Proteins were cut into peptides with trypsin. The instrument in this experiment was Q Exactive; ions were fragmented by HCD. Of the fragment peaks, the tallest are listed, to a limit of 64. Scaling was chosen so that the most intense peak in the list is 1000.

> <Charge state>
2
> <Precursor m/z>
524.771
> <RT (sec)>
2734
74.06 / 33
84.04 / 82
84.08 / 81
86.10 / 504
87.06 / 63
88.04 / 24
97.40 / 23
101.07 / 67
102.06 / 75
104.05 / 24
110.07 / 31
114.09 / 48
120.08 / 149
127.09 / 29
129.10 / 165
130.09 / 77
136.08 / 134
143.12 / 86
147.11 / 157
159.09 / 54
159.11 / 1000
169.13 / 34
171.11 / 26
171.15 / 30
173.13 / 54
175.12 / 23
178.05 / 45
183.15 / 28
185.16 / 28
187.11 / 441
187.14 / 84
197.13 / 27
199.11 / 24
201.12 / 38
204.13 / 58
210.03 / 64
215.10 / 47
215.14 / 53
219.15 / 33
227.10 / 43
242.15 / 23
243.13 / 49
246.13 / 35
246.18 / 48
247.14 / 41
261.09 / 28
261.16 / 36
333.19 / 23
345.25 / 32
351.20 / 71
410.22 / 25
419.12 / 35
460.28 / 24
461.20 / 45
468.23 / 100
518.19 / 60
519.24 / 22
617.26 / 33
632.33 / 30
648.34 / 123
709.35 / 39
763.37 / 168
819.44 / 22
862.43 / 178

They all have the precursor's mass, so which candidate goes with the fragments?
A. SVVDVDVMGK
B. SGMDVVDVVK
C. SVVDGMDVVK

C: SVVDGMDVVK. b and y ions matched to peaks: 6 for A, 4 for B and 8 for C.

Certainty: 99%
Peak labels: 84.08 Imm-K-NH3; 88.04 Imm-D; 104.05 Imm-M; 129.10 y1-H2O; 130.09 y1-NH3; 147.11 y1; 159.11 a2; 187.11 b2; 215.10 internal-VD; 246.18 y2; 345.25 y3; 419.12 internal-DGMD; 460.28 y4; 648.34 y6; 763.37 y7; 862.43 y8